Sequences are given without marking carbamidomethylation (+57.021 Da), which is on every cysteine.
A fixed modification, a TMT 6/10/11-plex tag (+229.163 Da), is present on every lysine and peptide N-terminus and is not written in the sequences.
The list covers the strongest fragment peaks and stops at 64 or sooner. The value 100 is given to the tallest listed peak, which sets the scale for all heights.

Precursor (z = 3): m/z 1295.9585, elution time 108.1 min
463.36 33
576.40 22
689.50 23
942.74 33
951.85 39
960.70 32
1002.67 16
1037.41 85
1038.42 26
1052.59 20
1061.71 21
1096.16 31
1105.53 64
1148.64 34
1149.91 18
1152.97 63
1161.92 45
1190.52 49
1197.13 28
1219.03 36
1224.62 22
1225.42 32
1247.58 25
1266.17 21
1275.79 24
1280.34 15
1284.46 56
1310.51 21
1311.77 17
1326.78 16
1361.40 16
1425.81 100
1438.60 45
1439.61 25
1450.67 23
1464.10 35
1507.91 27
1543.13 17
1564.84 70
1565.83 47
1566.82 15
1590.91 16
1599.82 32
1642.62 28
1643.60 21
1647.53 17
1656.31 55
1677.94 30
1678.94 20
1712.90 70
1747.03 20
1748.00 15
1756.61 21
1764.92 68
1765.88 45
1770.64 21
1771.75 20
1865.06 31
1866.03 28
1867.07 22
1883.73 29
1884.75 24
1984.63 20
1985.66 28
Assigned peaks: [(463.36, "y2 +SK"), (576.40, "y3 +I"), (689.50, "y4 +L"), (960.70, "y7 +GTL"), (1148.64, "y9 +GM"), (1507.91, "y14"), (1564.84, "y15 +G"), (1677.94, "y16 +L"), (951.85, "y18^2 +HS"), (1224.62, "y23^2"), (1037.41, "b6"), (1310.51, "b8 +CL"), (1438.60, "b9 +Q"), (1642.62, "b11 +GF"), (1770.64, "b12 +Q"), (1883.73, "b13 +L"), (1061.71, "b15^2 +TH"), (1161.92, "b17^2 +SL"), (1219.03, "b19^2 +GG"), (1464.10, "b25^2"), (1543.13, "b27^2 +GT"), (1275.79, "y11-NH3"), (1096.16, "b16-H2O^2"), (1747.03, "b31-H2O^2 or y17-H2O"), (1038.42, "b6 isotope"), (1439.61, "b9 isotope"), (1565.83, "y15 isotope"), (1643.60, "b11 isotope"), (1678.94, "y16 isotope"), (1771.75, "b12 isotope"), (1884.75, "b13 isotope")]
Candidate peptides:
#1 ECENCDCLQGFQLTHSLGGGTGSGMGTLLISK, probability 99%
Chemical formula: C156[13C]8H267N43[15N]2O55S4
Monoisotopic mass: 3884.8571 Da
Error: -0.9 ppm
Bonds covered: 18 of 31
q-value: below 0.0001
From protein: Tubulin beta-3 chain (Tubb3, Q9ERD7)
Neutral mass: 3884.854 Da
Residues the ladder does not order: E1-D6, C7-L8, G10-F11, G20-S23, G24-M25, G26-T27, S31-K32

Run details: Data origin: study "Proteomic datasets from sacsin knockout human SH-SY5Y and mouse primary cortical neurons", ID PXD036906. Species sampled: Mus musculus. The protease here was trypsin. Spectra were acquired by CID fragmentation. Expect fragment mass errors of up to 0.5 m/z.